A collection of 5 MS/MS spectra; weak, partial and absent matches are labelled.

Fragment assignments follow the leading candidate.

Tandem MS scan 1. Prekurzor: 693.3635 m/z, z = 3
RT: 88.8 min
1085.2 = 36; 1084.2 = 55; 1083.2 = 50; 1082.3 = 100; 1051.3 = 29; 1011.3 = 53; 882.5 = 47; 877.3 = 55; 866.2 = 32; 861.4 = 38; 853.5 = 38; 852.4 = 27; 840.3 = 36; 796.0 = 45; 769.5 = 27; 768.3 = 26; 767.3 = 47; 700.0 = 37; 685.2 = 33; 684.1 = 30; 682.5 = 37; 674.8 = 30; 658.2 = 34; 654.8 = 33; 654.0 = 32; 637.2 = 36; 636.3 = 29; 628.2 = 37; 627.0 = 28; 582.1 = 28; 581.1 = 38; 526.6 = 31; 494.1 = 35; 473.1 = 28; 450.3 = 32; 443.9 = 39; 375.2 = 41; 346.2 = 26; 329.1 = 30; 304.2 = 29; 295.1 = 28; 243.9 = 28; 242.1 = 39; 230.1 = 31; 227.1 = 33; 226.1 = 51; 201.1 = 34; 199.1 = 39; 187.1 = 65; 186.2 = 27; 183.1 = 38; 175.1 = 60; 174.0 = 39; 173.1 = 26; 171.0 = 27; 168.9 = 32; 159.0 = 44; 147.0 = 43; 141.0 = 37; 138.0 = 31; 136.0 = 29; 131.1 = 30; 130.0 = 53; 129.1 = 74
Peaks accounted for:
m/z 147.0: y1 +K
m/z 494.1: y4 +FTV
m/z 1051.3: y9
m/z 526.6: y9(2+)
m/z 861.4: y15(2+)
m/z 187.1: b2 +VS
m/z 243.9: b3 +G
m/z 129.1: y1-H2O
m/z 852.4: y15-H2O(2+)
m/z 159.0: a2
m/z 329.1: y3-H2O or a4
m/z 866.2: y7 or b16(2+)
Rank 1: VSGLGEK[+43.0058]VDVGKDQEFTVK (leaning); VSGLGEKVDVGK[+43.0058]DQEFTVK (doubtful)
Species: Homo sapiens

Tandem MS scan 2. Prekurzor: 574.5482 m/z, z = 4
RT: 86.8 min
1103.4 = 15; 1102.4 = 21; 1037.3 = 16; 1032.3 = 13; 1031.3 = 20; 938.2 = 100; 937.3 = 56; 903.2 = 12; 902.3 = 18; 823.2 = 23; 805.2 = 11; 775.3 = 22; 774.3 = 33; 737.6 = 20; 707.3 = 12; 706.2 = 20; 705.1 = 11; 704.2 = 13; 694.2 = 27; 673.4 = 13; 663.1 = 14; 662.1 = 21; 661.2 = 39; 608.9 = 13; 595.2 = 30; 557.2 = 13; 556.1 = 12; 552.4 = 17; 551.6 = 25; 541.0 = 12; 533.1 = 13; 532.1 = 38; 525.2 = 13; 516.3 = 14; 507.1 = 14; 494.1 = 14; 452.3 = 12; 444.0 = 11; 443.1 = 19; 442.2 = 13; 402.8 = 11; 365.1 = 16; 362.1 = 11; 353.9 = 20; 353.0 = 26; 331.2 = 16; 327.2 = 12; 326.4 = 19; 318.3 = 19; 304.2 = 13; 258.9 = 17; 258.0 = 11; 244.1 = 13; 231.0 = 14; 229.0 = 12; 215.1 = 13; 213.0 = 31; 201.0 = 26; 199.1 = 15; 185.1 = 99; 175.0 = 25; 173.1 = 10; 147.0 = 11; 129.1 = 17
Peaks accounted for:
m/z 175.0: y1 +R
m/z 532.1: y4 +QTK
m/z 661.2: y5 +E
m/z 331.2: y5(2+)
m/z 774.3: y6 +L
m/z 902.3: y7 +Q
m/z 1031.3: y8 +E
m/z 516.3: y8(2+)
m/z 1102.4: y9 +A
m/z 551.6: y9(2+)
m/z 737.6: y12(2+) +EEL
m/z 706.2: b6-NH3
m/z 805.2: b7-NH3
m/z 937.3: b16-H2O(2+)
m/z 533.1: y4+i
m/z 662.1: y5+i
m/z 707.3: b6-NH3+i
m/z 903.2: y7+i
m/z 1032.3: y8+i
m/z 1103.4: y9+i
Rank 1: QK[+43.0058]HSQAVEELAEQLEQTKR (leaning)

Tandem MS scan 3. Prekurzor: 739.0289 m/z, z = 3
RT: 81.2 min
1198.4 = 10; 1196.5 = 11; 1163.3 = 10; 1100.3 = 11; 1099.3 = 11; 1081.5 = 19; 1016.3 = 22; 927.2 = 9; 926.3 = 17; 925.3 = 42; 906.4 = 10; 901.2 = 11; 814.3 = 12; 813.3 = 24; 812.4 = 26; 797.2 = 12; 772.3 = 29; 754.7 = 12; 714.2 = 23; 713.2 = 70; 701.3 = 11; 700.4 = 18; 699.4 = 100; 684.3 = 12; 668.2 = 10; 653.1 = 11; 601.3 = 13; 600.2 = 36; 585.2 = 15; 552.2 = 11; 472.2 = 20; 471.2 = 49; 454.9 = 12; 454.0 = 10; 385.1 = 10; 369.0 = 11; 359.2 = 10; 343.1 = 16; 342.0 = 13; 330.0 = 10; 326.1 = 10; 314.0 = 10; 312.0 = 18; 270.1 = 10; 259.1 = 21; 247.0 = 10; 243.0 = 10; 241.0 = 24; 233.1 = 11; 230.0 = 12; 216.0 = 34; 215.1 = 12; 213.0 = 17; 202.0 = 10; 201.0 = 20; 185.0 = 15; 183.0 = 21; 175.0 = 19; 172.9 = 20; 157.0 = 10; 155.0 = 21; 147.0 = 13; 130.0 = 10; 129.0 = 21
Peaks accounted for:
m/z 147.0: y1 +K
m/z 471.2: y4 +PAR
m/z 600.2: y5 +E
m/z 713.2: y6 +L
m/z 812.4: y7 +V
m/z 925.3: y8 +L
m/z 1081.5: y10 +GV
m/z 1196.5: y11 +N[+0.9840]
m/z 201.0: b2 +EA
m/z 330.0: b3 +E
m/z 183.0: b2-H2O
m/z 172.9: a2
m/z 472.2: y4+i
m/z 601.3: y5+i
m/z 714.2: y6+i
m/z 926.3: y8+i
Rank 1: EAEEETTNDN[+0.9840]GVLVLEPARK (leaning); EAEEETTN[+0.9840]DNGVLVLEPARK (doubtful)
Species: Homo sapiens

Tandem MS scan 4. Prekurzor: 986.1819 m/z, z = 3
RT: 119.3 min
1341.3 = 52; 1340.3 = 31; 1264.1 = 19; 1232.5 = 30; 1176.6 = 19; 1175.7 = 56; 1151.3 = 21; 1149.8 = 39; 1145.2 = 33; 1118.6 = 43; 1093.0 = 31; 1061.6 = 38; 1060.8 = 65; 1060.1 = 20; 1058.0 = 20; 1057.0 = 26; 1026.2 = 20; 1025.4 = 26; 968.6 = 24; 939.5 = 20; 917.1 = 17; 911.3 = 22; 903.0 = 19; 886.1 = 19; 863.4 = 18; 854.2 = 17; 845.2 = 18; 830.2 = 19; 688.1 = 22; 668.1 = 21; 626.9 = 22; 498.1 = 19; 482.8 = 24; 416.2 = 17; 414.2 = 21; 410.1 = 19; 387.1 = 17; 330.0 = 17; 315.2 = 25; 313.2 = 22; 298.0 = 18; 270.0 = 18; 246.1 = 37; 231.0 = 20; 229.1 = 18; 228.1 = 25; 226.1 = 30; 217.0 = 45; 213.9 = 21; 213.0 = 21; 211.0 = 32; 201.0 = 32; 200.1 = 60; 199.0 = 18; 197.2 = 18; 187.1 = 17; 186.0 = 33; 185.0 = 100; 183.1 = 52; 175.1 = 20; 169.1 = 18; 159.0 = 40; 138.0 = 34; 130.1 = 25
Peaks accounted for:
m/z 175.1: y1 +R
m/z 246.1: y2 +A
m/z 830.2: y14(2+)
m/z 1057.0: y18(2+)
m/z 1093.0: y19(2+) +A
m/z 1149.8: y20(2+) +D
m/z 1264.1: y22(2+) +LD
m/z 213.0: b2 +LV
m/z 228.1: y2-H2O
m/z 939.5: b9-H2O
m/z 185.0: a2
Rank 1: LVSELDDANLQVENVRDQALILM[+15.9949]NAR picked at isotope +1 (tentative)

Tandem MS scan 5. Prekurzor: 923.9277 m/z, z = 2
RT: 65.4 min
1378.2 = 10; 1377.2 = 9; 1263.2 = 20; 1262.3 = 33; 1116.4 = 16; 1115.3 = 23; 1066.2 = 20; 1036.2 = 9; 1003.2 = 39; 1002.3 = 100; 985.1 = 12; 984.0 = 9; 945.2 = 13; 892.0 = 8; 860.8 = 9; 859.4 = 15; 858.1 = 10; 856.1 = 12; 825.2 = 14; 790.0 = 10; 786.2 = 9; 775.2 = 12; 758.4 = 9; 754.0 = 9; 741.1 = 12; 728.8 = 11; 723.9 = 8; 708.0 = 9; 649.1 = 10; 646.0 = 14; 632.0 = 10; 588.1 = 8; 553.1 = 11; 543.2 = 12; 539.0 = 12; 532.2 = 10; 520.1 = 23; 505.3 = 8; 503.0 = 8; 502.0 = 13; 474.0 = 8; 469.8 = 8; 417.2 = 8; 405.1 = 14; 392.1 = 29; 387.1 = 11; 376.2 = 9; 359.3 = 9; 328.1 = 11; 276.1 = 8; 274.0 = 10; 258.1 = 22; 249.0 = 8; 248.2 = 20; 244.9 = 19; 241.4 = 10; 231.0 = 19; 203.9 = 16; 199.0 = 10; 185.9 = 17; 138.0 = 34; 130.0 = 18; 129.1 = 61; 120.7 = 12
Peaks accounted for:
m/z 532.2: y4
m/z 646.0: y5 +N
m/z 775.2: y6 +E
m/z 505.3: y8(2+) +SM[+15.9949]
m/z 1066.2: y9 +G
m/z 859.4: y14(2+)
m/z 276.1: b2 +KF
m/z 405.1: b3 +E
m/z 520.1: b4 +D
m/z 129.1: y1-H2O
m/z 244.9: y2-NH3
m/z 258.1: b2-H2O
m/z 387.1: b3-H2O
m/z 502.0: b4-H2O
m/z 649.1: b5-H2O
m/z 248.2: a2
Rank 1: KFEDFLGSM[+15.9949]ENNRDK picked at isotope +1 (confident)
Modified residues: oxidation on M9
Backbone bonds with an ion: 9 of 14
Species: Homo sapiens

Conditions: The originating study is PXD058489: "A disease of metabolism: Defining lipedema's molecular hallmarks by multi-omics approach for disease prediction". Sample organism: Homo sapiens. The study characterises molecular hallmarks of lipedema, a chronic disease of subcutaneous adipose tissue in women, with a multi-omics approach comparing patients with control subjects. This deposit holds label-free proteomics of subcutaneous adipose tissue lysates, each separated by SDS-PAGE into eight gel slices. Protein digestion was performed with trypsin. The instrument in this experiment was Orbitrap Fusion Lumos. Fragment m/z values are accurate only to about 0.5.